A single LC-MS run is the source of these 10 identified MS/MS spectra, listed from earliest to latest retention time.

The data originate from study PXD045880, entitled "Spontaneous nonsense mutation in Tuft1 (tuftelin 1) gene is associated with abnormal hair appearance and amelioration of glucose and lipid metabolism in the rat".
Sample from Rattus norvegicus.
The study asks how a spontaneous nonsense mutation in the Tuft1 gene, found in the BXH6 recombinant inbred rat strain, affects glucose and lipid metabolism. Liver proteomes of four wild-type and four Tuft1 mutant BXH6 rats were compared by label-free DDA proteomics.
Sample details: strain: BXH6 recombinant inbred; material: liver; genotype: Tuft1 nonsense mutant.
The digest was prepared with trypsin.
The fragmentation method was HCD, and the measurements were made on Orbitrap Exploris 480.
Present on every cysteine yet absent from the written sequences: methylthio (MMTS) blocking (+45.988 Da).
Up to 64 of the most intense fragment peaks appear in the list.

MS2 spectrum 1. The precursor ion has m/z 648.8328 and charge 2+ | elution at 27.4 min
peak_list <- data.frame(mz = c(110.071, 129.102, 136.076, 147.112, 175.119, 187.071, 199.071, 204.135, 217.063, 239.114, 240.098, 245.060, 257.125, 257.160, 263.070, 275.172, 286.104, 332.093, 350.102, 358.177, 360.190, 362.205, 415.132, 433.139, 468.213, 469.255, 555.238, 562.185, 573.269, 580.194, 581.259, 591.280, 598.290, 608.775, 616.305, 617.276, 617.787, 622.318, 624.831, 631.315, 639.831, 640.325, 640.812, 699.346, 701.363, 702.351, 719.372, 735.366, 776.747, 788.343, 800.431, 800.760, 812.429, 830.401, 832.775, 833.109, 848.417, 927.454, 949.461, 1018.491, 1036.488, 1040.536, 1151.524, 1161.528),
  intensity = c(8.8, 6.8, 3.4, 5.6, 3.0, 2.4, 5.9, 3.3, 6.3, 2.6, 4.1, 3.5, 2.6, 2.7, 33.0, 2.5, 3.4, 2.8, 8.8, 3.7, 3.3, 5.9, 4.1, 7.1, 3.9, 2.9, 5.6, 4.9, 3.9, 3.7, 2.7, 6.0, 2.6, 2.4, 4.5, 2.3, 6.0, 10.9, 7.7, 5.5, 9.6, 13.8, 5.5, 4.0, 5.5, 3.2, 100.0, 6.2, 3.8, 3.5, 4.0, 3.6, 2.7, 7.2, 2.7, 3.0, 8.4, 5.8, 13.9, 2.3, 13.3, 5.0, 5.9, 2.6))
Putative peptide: QQLDLTEHQGK
How sure: firm
Annotation: 110.07 imm. H; 129.10 y1-H2O; 147.11 y1; 204.14 y2; 239.11 b2-H2O; 240.10 b2-NH3; 257.13 b2; 468.21 b4-NH3; 469.26 y4; 598.29 y5; 639.83 prec-H2O^2; 640.33 prec-NH3^2; 699.35 y6; 812.43 y7; 927.45 y8; 1040.54 y9
Likely also present: M[Oxidation]DSTEPPYSQK, charge 2, m/z 649.78; its peaks: 263.07 b2; 275.17 y2; 350.10 b3; 362.21 y3; 580.19 b5; 622.32 y5; 719.37 y6; 848.42 y7; 949.46 y8; 1151.52 y10

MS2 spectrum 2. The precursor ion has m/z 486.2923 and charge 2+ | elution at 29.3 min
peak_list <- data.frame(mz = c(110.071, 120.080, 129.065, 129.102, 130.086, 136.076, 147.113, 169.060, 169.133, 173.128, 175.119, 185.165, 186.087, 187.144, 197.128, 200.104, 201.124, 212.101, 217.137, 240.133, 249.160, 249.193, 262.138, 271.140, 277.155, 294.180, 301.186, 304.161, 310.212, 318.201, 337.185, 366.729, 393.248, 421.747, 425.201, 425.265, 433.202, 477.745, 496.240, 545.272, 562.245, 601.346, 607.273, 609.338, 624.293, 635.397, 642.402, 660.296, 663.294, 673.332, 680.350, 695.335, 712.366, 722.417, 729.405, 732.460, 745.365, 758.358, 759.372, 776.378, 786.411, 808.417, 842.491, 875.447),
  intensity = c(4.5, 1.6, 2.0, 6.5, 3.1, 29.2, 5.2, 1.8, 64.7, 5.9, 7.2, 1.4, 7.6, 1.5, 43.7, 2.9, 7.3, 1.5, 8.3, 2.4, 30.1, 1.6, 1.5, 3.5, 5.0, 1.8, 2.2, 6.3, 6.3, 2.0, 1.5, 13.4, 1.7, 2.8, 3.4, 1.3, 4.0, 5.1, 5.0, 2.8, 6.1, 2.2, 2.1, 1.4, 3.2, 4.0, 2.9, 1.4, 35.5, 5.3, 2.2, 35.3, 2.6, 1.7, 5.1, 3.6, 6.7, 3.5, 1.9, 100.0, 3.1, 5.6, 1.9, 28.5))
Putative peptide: [Gln->pyro-Glu]-QKPPIIHR
How sure: good
Annotation: 110.07 imm. H; 175.12 y1; 240.13 b2; 318.20 y5^2; 337.19 b3; 366.73 y6^2; 425.27 y3; 635.40 y5; 642.40 b6-H2O; 732.46 y6
Likely also present: MIQHAVFK, charge 2, m/z 487.27; its peaks: 147.11 y1; 294.18 y2; 393.25 y3; 601.35 y5; 680.35 b6; 729.41 y6; 842.49 y7

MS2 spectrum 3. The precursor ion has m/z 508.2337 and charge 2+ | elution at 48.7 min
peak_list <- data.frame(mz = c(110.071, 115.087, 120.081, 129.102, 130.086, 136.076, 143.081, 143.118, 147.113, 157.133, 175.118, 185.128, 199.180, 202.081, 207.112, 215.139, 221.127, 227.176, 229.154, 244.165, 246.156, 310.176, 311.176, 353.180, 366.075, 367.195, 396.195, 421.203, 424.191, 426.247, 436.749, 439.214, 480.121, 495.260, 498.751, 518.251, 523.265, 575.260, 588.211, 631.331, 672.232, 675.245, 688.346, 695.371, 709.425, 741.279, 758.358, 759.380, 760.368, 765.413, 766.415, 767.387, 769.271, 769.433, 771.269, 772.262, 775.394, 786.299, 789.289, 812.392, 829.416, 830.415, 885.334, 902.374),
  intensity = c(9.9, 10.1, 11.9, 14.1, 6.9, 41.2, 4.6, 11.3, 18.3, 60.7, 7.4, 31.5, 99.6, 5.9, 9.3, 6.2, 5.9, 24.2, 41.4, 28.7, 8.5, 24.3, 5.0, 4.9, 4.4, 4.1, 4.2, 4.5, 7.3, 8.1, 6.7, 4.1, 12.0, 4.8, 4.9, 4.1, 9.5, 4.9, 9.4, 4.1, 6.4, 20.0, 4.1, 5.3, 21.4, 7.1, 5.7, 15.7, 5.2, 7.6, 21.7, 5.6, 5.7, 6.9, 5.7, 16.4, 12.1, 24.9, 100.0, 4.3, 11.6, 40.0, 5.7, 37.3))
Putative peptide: LLNSCEYK
How sure: firm
Annotation: 129.10 y1-H2O; 130.09 y1-NH3; 136.08 imm. Y; 147.11 y1; 199.18 a2; 202.08 internal NS; 227.18 b2; 310.18 y2; 421.20 y3-H2O; 439.21 y3; 480.12 internal NSCE; 588.21 y4; 675.25 y5; 772.26 y6-NH3; 789.29 y6; 902.37 y7

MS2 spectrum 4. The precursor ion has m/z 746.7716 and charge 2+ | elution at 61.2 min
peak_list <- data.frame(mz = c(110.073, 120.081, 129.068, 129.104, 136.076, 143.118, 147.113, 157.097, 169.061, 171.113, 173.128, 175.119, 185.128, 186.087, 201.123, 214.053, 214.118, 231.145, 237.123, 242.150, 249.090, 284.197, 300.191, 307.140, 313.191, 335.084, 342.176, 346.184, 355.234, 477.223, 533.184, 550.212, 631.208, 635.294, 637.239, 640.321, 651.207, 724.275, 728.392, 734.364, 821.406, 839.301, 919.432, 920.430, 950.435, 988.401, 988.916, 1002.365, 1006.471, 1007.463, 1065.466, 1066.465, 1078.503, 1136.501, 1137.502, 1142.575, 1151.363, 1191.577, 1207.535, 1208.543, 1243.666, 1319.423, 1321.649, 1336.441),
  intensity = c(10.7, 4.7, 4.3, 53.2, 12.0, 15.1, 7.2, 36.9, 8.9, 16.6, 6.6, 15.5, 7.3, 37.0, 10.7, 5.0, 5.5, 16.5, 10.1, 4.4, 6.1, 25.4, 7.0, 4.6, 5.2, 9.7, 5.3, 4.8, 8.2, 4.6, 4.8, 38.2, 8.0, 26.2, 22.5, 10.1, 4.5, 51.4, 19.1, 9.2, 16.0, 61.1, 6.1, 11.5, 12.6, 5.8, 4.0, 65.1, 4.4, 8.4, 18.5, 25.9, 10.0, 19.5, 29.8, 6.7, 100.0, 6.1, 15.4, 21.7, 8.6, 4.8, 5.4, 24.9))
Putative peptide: GVGQCYDSSPCER
How sure: firm
Annotation: 129.10 a2; 136.08 imm. Y; 157.10 b2; 175.12 y1; 186.09 internal GQ; 214.12 b3; 335.08 internal GQC; 342.18 b4; 533.18 y4-NH3; 550.21 y4; 631.21 y10-H2O^2; 637.24 y5; 724.28 y6; 839.30 y7; 1002.37 y8; 1151.36 y9; 1319.42 y11-NH3; 1336.44 y11
Likely also present: GILAADESVGTMGNR, charge 2, m/z 745.87; its peaks: 171.11 b2; 284.20 b3; 346.18 y3; 355.23 b4; 477.22 y4; 635.29 y6; 734.36 y7; 950.44 y9; 1065.47 y10; 1136.50 y11; 1207.54 y12

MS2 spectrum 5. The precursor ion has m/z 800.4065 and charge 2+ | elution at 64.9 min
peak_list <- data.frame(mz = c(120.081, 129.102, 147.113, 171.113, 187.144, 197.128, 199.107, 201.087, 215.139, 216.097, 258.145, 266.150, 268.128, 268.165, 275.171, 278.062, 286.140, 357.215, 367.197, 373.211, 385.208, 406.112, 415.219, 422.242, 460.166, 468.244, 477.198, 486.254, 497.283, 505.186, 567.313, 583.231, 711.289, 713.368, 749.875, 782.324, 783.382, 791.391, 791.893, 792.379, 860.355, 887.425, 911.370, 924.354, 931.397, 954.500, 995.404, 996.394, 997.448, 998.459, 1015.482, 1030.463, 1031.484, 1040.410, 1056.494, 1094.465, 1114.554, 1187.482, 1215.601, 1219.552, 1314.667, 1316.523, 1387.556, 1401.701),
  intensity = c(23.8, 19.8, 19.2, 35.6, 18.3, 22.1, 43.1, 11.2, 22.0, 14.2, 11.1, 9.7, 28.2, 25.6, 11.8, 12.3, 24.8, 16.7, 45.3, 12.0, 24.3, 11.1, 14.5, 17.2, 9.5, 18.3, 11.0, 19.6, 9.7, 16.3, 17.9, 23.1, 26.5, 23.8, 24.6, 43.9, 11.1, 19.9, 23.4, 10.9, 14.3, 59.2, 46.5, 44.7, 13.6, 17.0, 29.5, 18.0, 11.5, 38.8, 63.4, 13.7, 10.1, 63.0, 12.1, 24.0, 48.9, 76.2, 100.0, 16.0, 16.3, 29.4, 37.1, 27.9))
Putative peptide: TPSVTVQSSGSFFQK
How sure: firm
Annotation: 120.08 imm. F; 129.10 y1-H2O; 147.11 y1; 171.11 a2; 199.11 b2; 216.10 internal QS; 258.15 a3; 268.13 b3-H2O; 275.17 y2; 286.14 b3; 357.22 a4; 367.20 b4-H2O; 385.21 b4; 422.24 y3; 468.24 b5-H2O; 486.25 b5; 567.31 b6-H2O; 713.37 y6; 749.88 y14^2; 783.38 b8-NH3; 791.39 prec-H2O^2; 791.89 prec-NH3^2; 887.43 y8; 998.46 y9-NH3; 1015.48 y9; 1114.55 y10; 1215.60 y11; 1314.67 y12; 1401.70 y13
Likely also present: LTAEFEEAQSTACR, charge 2, m/z 801.35; its peaks: 215.14 b2; 415.22 b4; 583.23 y5; 711.29 y6; 782.32 y7; 911.37 y8; 1040.41 y9; 1187.48 y10; 1316.52 y11; 1387.56 y12

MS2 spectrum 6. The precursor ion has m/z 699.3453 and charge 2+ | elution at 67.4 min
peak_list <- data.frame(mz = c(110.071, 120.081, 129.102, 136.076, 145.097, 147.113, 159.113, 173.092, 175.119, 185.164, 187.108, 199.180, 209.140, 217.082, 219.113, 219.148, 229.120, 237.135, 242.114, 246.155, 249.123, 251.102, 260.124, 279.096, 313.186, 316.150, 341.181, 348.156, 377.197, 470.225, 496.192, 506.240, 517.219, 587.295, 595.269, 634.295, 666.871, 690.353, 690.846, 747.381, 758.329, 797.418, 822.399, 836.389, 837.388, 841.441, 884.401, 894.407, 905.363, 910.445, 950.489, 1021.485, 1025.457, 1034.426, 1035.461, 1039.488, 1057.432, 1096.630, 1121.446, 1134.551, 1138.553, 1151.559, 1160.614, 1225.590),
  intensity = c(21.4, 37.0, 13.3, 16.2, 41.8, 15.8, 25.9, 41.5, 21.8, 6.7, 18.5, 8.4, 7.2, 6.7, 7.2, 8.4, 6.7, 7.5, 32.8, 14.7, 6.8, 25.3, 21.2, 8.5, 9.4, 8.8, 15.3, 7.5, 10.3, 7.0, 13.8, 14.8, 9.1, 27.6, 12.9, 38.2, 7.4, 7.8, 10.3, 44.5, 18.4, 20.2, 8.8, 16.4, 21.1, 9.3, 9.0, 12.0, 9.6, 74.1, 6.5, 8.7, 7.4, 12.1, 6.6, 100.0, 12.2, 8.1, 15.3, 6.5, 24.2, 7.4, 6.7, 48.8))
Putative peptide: TASVEYLQEMAR
How sure: firm
Annotation: 136.08 imm. Y; 145.10 a2; 159.11 internal SV-CO; 173.09 b2; 175.12 y1; 187.11 internal SV; 229.12 internal VE; 242.11 b3-H2O; 246.16 y2; 260.12 b3; 316.15 internal SVE; 341.18 b4-H2O; 377.20 y3; 470.23 b5-H2O; 506.24 y4; 634.30 y5; 747.38 y6; 910.45 y7; 1021.49 b9; 1039.49 y8; 1138.55 y9; 1225.59 y10
Likely also present: DYSEM[Oxidation]YVTCAR, charge 2, m/z 700.27; its peaks: 279.10 b2; 595.27 y5; 758.33 y6; 905.36 y7; 1121.45 y9

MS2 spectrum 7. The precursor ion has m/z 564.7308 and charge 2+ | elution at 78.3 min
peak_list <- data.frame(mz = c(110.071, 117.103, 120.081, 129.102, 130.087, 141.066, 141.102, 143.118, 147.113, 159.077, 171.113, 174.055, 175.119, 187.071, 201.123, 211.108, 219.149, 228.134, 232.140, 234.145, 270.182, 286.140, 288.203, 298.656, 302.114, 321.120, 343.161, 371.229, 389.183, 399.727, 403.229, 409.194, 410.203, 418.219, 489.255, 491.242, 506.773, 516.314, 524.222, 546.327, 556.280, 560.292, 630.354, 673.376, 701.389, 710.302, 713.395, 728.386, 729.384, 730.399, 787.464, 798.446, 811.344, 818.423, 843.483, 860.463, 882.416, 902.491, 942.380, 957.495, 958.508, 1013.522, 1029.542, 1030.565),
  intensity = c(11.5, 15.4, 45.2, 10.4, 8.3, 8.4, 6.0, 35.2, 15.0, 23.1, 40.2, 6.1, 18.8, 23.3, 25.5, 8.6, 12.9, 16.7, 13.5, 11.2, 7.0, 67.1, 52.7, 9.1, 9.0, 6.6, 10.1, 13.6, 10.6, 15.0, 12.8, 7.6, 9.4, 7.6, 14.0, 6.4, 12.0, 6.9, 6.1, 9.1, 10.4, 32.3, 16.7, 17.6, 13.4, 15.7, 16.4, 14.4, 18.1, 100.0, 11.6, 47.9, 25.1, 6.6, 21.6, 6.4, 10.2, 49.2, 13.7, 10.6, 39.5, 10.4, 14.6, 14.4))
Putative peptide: GEMTWDCIK
How sure: good
Annotation: 129.10 y1-H2O; 130.09 y1-NH3; 147.11 y1; 159.08 a2; 187.07 b2; 409.19 y3; 524.22 y4; 710.30 y5; 811.34 y6; 942.38 y7
Likely also present: VADIGLAAWGR, charge 2, m/z 564.81; its peaks: 171.11 b2; 175.12 y1; 232.14 y2; 286.14 b3; 418.22 y3; 489.26 y4; 560.29 y5; 673.38 y6; 730.40 y7; 843.48 y8; 958.51 y9; 1029.54 y10

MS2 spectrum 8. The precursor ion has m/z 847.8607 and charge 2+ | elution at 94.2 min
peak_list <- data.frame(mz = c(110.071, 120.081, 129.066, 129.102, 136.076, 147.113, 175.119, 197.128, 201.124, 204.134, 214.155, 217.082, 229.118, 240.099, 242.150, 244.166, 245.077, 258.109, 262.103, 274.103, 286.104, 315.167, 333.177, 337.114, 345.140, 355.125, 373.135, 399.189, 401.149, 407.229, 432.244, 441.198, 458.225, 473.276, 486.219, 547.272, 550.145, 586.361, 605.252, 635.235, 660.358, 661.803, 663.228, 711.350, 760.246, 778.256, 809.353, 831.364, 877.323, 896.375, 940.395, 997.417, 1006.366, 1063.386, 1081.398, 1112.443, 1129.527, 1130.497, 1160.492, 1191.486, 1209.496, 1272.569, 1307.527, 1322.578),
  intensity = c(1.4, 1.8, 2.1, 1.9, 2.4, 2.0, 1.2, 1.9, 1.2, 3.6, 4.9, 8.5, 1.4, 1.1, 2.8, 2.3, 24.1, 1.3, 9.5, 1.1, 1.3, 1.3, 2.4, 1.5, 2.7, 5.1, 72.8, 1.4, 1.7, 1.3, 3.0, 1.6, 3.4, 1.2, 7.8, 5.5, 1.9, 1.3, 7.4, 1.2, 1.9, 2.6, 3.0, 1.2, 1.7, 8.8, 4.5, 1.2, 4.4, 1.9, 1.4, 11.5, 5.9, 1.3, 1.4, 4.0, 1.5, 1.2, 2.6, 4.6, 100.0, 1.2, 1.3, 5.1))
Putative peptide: DEQIPDGMCIDVEGK
How sure: firm
Annotation: 129.10 y1-H2O; 147.11 y1; 201.12 internal ID-CO; 204.13 y2; 214.16 internal QI-CO; 217.08 a2; 229.12 internal ID; 240.10 internal EQ-H2O; 242.15 internal QI; 245.08 b2; 258.11 internal EQ; 315.17 y3-H2O; 333.18 y3; 345.14 a3; 355.13 b3-H2O; 373.14 b3; 401.15 internal PDGM; 432.24 y4; 458.23 a4; 486.22 b4; 547.27 y5; 550.15 internal PDGMC; 605.25 y11^2; 660.36 y6; 663.23 internal PDGMCI; 809.35 y7; 940.40 y8; 997.42 y9; 1112.44 y10; 1191.49 y11-H2O; 1209.50 y11; 1322.58 y12

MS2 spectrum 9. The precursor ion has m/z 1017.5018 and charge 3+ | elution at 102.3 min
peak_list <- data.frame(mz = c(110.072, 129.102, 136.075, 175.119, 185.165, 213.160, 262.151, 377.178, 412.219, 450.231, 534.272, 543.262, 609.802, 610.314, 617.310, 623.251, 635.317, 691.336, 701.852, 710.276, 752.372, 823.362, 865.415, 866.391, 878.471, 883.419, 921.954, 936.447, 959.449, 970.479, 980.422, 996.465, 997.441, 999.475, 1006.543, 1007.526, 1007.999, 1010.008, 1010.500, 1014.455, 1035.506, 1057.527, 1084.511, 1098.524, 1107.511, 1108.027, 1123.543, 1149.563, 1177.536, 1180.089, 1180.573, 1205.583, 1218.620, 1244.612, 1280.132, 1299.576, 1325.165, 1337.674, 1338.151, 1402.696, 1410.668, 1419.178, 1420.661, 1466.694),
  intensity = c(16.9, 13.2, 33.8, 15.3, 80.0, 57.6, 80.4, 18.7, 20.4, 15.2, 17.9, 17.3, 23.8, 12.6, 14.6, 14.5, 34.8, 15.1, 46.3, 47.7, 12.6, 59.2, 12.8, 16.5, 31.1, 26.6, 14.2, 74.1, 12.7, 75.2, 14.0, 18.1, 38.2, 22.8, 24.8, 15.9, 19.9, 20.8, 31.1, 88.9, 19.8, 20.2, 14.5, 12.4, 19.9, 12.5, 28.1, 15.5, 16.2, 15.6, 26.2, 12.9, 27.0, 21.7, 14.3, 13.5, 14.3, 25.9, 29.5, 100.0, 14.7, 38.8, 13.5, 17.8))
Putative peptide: ENLDPSNLMPPPNQTPSPDQPFALSTSR
How sure: good
Annotation: 175.12 y1; 262.15 y2; 412.22 internal PSNL; 450.23 y4; 543.26 internal PSNLM; 635.32 internal PPPNQT; 701.85 y13^2; 752.37 y14^2; 866.39 b8-NH3; 878.47 y8; 883.42 b8; 921.95 y17^2; 970.48 y18^2; 1010.01 y19-H2O^2; 1010.50 y19-NH3^2; 1014.46 b9; 1218.62 y11; 1402.70 y13

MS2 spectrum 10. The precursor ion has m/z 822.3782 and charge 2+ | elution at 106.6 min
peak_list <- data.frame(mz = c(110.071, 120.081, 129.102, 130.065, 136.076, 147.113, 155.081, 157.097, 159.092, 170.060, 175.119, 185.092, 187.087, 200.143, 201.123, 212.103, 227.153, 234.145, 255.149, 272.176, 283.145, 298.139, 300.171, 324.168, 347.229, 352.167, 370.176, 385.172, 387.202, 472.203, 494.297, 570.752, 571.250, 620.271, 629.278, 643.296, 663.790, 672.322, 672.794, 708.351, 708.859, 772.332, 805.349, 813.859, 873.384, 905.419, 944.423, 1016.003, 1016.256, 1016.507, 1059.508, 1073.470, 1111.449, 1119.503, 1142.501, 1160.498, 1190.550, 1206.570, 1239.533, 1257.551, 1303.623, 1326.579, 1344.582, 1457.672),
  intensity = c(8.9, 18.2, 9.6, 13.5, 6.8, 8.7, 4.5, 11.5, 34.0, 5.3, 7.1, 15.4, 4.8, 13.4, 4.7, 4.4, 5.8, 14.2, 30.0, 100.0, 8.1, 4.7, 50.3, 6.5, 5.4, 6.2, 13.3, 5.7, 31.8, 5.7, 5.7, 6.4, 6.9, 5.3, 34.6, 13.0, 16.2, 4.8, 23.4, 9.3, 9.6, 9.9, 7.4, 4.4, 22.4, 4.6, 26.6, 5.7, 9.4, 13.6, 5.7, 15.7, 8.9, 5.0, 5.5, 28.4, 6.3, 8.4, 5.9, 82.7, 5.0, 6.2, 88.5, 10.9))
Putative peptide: WLSPSEATECFLSK
How sure: firm
Annotation: 120.08 imm. F; 129.10 y1-H2O; 147.11 y1; 157.10 internal SP-CO; 159.09 imm. W; 185.09 internal SP; 201.12 internal LS; 234.15 y2; 272.18 a2; 300.17 b2; 347.23 y3; 385.17 internal PSEA; 387.20 b3; 494.30 y4; 620.27 y11-H2O^2; 629.28 y11^2; 643.30 y5; 663.79 y12-H2O^2; 672.79 y12^2; 772.33 y6; 813.86 prec-NH3^2; 873.38 y7; 944.42 y8; 1073.47 y9; 1160.50 y10; 1239.53 y11-H2O; 1257.55 y11; 1326.58 y12-H2O; 1344.58 y12; 1457.67 y13